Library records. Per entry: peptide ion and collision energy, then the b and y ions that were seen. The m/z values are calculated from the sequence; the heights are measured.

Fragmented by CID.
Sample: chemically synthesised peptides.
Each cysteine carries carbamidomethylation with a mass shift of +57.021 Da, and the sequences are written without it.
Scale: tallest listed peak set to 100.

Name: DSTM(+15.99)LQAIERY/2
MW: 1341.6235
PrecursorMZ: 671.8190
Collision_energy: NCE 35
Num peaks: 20
304.11 1 b3
338.18 20 y2
390.21 2 y6^2+
451.15 6 b4
467.22 46 y3
520.27 3 y8^2+
564.23 17 b5
570.79 17 y9^2+
580.31 33 y4
581.28 100 b10^2+
614.31 4 y10^2+
651.35 36 y5
692.29 9 b6
763.33 14 b7
779.40 29 y6
876.41 23 b8
892.49 16 y7
1005.46 10 b9
1039.52 4 y8
1161.56 3 b10

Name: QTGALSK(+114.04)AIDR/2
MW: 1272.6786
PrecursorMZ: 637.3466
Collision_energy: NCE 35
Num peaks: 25
230.11 6 b2
290.15 39 y2
358.17 6 b4
358.71 2 y5^2+
400.72 4 b7^2+
402.22 43 y6^2+
403.23 50 y3
436.24 3 b8^2+
458.76 22 y7^2+
471.26 10 b5
474.27 60 y4
494.28 4 y8^2+
522.79 27 y9^2+
558.29 5 b6
573.32 18 y10^2+
716.40 35 y5
800.43 8 b7
803.44 100 y6
871.46 23 b8
916.52 30 y7
984.55 11 b9
987.56 3 y8
1044.58 23 y9
1099.57 9 b10
1145.63 2 y10

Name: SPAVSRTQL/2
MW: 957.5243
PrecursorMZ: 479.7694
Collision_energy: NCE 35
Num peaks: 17
185.09 15 b2
256.13 34 b3
260.16 2 y2
350.19 2 b7^2+
355.20 35 b4
361.21 5 y3
387.73 10 y7^2+
414.22 55 b8^2+
436.25 35 y8^2+
442.23 6 b5
517.31 11 y4
598.33 9 b6
604.34 100 y5
699.38 7 b7
703.41 31 y6
774.45 29 y7
827.44 6 b8

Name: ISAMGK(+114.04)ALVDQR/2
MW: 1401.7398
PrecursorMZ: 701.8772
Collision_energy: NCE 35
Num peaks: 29
201.12 2 b2
272.16 9 b3
303.18 100 y2
351.68 1 b6^2+
387.20 2 b7^2+
403.20 5 b4
418.20 55 y3
443.74 6 b8^2+
460.22 7 b5
472.27 5 y7^2+
493.28 2 b9^2+
500.78 12 y8^2+
517.27 49 y4
550.79 2 b10^2+
566.30 36 y9^2+
601.82 60 y10^2+
614.82 17 b11^2+
630.36 48 y5
645.34 48 y11^2+
702.36 1 b6
773.40 23 b7
886.48 36 b8
943.53 13 y7
985.55 49 b9
1000.55 51 y8
1100.58 55 b10
1131.59 9 y9
1202.63 5 y10
1228.64 9 b11

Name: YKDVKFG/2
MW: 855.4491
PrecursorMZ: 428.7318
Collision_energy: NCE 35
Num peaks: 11
223.11 18 y2
292.17 30 b2
347.20 17 y6^2+
351.20 33 y3
391.22 30 b6^2+
407.19 21 b3
450.27 19 y4
506.26 10 b4
565.30 100 y5
634.36 18 b5
693.39 7 y6

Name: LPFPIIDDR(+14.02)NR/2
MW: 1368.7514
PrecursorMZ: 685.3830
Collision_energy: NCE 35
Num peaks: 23
211.14 9 b2
289.16 7 y2
345.17 2 y5^2+
358.21 11 b3
401.71 6 y6^2+
455.27 9 b4
458.25 2 y7^2+
459.28 47 y3
506.78 98 y8^2+
541.31 9 b9^2+
568.35 13 b5
574.31 37 y4
580.31 100 y9^2+
598.33 7 b10^2+
628.84 53 y10^2+
796.46 41 b7
802.42 2 y6
911.49 58 b8
915.50 2 y7
1012.55 15 y8
1081.60 6 b9
1159.62 4 y9
1195.65 6 b10

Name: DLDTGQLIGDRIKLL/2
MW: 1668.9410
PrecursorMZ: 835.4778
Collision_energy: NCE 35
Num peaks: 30
344.15 2 b3
373.28 4 y3
445.19 3 b4
486.36 6 y4
502.21 2 b5
584.87 3 y10^2+
592.80 14 b11^2+
613.39 5 y11^2+
630.27 9 b6
642.47 14 y5
649.34 4 b12^2+
663.91 33 y12^2+
713.39 12 b13^2+
721.42 14 y13^2+
743.36 10 b7
757.49 7 y6
769.93 100 b14^2+
777.96 41 y14^2+
814.51 34 y7
856.44 8 b8
913.46 3 b9
927.60 14 y8
1028.49 4 b10
1040.68 9 y9
1168.74 3 y10
1184.59 4 b11
1225.76 5 y11
1297.67 11 b12
1326.81 1 y12
1425.77 2 b13

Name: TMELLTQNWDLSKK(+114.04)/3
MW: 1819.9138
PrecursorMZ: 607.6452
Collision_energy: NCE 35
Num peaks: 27
233.10 19 b2
261.16 9 y1
295.19 2 y4^2+
352.70 4 y5^2+
362.14 10 b3
389.25 4 y2
445.74 6 y6^2+
475.22 12 b4
476.28 23 y3
502.76 17 y7^2+
566.79 17 y8^2+
588.31 41 b5
589.37 46 y4
617.31 20 y9^2+
673.86 24 y10^2+
689.35 5 b6
704.39 30 y5
730.40 34 y11^2+
780.89 35 b13^2+
794.92 100 y12^2+
817.41 5 b7
860.44 7 y13^2+
890.47 4 y6
931.46 5 b8
1004.52 6 y7
1232.56 2 b10
1233.62 2 y9